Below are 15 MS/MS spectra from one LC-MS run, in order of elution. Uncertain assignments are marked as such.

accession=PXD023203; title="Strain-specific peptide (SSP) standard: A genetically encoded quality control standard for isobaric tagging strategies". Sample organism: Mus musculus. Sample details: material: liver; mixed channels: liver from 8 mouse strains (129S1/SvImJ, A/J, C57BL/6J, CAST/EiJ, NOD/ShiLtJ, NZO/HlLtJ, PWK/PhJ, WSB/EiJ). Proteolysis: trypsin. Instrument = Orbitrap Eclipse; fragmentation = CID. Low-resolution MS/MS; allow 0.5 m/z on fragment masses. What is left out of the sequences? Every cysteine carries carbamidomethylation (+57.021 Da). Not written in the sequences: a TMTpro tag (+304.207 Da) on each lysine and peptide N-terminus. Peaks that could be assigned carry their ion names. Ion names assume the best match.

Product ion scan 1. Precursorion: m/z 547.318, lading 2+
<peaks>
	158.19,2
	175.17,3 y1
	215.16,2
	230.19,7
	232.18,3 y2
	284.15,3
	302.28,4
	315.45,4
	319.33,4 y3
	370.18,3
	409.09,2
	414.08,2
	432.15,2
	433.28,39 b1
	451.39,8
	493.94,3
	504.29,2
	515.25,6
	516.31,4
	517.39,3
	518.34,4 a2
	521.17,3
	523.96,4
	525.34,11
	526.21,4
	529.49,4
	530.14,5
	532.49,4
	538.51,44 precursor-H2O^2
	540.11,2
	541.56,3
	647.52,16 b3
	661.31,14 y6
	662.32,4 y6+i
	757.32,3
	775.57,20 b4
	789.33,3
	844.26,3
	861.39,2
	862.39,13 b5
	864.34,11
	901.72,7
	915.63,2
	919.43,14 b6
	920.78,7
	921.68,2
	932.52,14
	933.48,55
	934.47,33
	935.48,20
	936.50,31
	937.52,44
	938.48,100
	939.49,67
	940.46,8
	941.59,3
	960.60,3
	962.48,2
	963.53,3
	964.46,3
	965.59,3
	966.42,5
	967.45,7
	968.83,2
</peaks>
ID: QITQSGR, probability 0.95

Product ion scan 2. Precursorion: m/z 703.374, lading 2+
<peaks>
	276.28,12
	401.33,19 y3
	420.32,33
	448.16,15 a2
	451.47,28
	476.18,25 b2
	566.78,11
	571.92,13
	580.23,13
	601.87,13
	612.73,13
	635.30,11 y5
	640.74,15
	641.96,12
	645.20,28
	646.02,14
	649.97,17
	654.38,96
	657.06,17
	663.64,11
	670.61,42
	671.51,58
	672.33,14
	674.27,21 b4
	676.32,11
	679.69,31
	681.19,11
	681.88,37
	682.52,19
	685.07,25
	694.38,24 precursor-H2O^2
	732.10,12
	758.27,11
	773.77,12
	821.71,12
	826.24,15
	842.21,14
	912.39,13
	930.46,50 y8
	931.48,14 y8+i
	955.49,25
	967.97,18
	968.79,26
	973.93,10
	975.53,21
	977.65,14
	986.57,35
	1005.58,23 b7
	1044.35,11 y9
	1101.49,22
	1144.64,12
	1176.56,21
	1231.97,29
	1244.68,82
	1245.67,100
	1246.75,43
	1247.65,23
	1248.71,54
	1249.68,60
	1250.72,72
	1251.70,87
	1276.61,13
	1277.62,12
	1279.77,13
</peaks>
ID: GNPTPAYPER, probability 0.90

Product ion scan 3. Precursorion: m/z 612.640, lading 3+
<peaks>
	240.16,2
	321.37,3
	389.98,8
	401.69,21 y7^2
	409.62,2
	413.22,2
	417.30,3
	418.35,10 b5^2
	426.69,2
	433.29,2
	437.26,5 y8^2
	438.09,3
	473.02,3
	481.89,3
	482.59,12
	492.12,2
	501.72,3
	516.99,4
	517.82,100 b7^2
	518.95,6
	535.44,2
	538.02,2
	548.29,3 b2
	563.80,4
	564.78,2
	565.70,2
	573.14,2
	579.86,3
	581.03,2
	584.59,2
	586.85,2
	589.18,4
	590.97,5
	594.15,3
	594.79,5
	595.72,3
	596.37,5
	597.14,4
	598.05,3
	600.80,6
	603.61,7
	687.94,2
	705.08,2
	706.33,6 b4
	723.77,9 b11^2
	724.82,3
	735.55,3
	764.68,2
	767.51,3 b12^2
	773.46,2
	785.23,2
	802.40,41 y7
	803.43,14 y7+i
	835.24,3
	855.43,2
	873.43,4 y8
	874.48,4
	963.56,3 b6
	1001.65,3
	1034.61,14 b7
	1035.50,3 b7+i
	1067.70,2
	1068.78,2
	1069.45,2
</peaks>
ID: DQSAEQAPSDLSQR, probability 0.99

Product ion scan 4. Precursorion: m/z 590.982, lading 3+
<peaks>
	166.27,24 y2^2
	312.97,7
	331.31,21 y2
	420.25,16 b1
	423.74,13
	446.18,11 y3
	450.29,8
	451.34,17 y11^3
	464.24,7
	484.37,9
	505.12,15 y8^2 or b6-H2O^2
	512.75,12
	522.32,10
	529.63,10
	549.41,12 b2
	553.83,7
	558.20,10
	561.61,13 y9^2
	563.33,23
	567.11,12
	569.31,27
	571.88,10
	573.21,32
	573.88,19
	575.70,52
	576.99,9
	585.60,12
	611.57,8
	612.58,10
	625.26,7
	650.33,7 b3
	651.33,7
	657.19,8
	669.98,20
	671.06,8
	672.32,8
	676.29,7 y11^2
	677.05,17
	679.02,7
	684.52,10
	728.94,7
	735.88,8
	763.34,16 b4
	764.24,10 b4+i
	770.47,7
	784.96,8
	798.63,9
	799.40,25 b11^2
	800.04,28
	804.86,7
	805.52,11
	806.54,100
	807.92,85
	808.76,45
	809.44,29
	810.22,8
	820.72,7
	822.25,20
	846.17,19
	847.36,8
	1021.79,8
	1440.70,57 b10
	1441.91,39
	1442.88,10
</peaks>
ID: DETLTYAQVDRR, probability 0.99

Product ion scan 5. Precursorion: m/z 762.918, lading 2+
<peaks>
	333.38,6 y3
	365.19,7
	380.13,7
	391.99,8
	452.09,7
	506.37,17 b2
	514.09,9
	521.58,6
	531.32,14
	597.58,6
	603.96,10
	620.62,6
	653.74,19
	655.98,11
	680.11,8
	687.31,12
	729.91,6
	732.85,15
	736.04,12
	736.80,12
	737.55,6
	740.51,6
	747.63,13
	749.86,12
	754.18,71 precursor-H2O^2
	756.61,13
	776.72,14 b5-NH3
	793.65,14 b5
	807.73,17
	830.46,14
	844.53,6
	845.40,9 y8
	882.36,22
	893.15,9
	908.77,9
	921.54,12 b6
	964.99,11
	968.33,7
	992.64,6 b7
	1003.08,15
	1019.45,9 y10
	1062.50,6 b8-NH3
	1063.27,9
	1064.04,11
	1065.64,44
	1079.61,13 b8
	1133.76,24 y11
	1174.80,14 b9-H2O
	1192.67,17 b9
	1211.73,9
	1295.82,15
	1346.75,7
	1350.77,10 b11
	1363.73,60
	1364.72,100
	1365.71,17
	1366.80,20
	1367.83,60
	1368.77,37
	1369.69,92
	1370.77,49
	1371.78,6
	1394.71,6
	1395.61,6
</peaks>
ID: SNSSLQASLTGR, probability 0.99

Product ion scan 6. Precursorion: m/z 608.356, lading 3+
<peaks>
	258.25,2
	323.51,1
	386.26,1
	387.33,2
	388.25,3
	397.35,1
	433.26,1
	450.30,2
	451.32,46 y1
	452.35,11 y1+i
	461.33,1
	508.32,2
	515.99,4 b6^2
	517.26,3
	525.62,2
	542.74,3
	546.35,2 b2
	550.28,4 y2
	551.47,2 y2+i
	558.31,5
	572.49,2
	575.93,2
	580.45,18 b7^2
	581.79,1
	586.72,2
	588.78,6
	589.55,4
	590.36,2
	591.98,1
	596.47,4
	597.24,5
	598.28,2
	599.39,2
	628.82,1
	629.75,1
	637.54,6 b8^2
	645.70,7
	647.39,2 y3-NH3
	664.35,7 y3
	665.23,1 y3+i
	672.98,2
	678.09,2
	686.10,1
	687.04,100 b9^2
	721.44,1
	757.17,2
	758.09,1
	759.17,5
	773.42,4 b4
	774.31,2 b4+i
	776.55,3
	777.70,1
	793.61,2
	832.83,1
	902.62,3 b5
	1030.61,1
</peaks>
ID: QLVQEQENVK, probability 0.99

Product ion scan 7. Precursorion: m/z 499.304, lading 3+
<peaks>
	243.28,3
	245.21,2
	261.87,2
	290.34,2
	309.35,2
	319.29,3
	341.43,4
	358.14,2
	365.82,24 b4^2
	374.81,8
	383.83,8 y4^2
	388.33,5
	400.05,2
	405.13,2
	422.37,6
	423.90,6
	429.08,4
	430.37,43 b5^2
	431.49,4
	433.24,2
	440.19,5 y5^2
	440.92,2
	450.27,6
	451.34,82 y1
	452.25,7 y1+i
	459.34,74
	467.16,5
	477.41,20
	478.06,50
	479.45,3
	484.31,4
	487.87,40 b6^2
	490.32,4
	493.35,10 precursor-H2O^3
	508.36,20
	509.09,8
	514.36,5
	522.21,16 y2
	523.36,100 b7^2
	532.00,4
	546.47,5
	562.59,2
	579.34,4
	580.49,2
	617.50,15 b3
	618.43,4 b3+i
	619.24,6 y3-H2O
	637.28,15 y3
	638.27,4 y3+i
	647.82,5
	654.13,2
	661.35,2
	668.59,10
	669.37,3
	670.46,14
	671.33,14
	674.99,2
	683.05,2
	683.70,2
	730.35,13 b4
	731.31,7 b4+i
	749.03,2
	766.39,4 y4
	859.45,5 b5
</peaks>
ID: QLALEDAK, probability 0.99

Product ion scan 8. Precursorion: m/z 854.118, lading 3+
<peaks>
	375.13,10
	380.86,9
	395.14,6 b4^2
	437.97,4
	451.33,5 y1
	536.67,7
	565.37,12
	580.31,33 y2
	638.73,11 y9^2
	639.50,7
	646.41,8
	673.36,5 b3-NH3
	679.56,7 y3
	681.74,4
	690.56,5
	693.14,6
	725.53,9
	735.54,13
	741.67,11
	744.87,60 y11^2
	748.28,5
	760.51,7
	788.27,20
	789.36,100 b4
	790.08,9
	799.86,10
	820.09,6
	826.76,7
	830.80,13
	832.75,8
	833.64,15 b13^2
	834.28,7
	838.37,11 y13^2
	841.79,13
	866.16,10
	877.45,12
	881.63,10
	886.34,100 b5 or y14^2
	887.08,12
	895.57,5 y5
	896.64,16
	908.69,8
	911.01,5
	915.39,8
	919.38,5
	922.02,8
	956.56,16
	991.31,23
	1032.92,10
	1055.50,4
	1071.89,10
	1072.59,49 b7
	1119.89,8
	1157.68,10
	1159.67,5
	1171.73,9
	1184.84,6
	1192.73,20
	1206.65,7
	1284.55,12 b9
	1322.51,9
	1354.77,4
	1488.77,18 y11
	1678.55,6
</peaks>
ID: QEQVPGEPDPQGVSEVEK, probability 0.99

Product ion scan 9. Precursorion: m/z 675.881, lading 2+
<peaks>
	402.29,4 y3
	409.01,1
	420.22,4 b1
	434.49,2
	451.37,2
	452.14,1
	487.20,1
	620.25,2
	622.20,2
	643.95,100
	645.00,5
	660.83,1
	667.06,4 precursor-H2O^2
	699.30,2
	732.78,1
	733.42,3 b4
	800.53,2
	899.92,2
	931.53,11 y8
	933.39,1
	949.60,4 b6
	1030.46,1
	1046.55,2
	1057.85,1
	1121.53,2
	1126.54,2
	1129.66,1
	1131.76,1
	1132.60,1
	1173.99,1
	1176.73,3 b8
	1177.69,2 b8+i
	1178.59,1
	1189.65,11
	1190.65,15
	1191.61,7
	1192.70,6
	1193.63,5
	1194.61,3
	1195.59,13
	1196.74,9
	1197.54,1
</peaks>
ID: DSIISEINR, probability 0.90

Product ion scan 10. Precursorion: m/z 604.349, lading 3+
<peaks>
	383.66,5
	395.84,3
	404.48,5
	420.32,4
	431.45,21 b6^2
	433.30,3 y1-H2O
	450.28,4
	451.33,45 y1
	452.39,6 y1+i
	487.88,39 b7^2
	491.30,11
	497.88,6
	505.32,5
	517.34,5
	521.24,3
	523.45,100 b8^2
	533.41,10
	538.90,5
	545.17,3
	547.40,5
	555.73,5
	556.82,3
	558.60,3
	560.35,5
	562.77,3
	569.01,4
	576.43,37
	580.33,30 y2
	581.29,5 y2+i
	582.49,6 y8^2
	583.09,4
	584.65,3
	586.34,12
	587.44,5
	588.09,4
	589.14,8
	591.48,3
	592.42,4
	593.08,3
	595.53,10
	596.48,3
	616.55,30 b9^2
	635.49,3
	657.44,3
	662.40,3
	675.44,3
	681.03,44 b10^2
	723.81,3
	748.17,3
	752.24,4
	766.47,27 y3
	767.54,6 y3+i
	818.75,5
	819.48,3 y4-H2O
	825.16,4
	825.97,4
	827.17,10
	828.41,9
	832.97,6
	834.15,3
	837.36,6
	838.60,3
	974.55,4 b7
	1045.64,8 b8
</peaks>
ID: SQQAAALAWEK, probability 0.99

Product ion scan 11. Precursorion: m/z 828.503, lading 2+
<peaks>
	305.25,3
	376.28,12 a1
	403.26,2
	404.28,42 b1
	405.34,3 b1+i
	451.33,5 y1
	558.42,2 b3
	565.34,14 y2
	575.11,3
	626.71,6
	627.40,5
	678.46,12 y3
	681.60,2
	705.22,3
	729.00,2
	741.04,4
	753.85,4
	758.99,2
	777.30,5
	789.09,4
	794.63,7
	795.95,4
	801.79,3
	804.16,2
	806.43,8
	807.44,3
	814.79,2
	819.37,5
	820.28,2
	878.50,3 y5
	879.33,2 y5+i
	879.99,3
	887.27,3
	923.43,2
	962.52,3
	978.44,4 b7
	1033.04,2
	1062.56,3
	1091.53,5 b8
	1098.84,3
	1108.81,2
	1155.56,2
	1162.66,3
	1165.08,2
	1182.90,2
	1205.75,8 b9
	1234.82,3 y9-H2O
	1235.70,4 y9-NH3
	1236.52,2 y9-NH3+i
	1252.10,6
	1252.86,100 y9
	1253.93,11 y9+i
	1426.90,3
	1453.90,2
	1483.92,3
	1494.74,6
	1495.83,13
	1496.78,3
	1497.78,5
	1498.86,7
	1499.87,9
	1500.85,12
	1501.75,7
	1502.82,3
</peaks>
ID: VPGGYTVINK, probability 0.99

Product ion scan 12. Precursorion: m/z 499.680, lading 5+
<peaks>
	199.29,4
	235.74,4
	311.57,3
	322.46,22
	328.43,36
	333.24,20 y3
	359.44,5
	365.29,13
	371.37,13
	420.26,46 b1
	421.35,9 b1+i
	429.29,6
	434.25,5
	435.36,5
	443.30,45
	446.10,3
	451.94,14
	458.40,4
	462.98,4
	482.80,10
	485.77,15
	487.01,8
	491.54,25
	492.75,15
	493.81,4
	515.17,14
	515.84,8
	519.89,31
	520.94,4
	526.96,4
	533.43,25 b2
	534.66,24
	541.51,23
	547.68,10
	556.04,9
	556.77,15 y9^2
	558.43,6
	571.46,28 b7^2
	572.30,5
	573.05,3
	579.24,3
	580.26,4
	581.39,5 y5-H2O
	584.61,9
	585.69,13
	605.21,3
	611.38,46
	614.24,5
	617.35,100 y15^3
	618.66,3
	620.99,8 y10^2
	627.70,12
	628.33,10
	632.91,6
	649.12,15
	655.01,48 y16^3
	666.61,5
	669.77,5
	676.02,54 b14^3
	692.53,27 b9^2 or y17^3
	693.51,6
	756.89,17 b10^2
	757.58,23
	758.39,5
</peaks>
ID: DILLRPELEELRNEHSAR, probability 0.99

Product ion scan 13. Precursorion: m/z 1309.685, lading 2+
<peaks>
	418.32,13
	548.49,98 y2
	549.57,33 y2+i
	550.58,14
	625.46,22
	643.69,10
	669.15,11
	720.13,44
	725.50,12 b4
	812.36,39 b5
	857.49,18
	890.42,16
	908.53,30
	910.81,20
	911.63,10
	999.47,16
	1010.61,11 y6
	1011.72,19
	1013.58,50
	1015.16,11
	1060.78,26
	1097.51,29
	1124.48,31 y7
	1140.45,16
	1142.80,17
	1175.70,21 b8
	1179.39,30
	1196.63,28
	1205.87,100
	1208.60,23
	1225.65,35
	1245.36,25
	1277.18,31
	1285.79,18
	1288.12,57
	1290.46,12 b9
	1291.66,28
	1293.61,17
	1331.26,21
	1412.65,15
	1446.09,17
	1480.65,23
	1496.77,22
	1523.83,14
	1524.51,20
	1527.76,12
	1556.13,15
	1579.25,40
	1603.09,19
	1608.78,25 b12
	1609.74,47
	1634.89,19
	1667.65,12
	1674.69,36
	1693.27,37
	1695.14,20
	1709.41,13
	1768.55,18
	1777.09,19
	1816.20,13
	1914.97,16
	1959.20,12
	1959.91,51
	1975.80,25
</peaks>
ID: AGEYSVTYDGFNTFTIPK, probability 0.90

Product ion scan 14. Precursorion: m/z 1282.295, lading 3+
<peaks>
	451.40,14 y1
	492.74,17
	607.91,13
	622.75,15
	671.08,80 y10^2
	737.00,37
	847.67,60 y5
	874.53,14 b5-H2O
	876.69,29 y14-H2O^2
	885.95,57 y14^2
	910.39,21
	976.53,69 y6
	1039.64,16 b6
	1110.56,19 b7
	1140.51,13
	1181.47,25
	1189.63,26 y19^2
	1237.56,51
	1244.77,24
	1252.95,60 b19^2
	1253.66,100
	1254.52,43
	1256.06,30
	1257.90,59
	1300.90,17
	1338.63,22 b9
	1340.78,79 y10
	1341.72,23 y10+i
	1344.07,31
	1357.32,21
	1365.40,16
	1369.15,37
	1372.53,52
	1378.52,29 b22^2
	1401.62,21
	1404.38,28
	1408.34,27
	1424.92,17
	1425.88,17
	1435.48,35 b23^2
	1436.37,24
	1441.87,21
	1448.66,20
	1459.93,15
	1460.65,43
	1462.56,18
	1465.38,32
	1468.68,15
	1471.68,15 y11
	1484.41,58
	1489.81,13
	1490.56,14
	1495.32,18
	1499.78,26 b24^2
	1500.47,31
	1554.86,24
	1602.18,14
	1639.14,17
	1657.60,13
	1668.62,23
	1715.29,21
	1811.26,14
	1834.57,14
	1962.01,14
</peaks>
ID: NPVNYFAEVEQM(+15.99)AFDPSNMPPGIEPSPDK, probability 0.80; NPVNYFAEVEQMAFDPSNM(+15.99)PPGIEPSPDK, probability 0.10
These differ only in where the modification sits.

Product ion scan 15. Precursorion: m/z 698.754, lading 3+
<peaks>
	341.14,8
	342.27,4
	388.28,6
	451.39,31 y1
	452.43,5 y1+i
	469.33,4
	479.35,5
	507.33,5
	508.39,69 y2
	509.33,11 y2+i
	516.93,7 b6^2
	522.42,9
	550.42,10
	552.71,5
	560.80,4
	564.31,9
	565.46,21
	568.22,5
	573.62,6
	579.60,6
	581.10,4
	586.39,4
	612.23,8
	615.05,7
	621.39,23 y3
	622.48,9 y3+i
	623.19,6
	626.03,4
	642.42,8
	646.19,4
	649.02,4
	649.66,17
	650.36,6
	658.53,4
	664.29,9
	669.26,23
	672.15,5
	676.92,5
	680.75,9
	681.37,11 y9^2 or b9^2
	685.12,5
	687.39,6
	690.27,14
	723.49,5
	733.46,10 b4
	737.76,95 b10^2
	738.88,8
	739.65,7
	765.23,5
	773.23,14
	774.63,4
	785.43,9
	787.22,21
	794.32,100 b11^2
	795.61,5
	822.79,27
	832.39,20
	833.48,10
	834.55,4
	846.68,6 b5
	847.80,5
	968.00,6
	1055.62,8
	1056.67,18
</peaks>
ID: EDLALWLTNLLGK, probability 0.99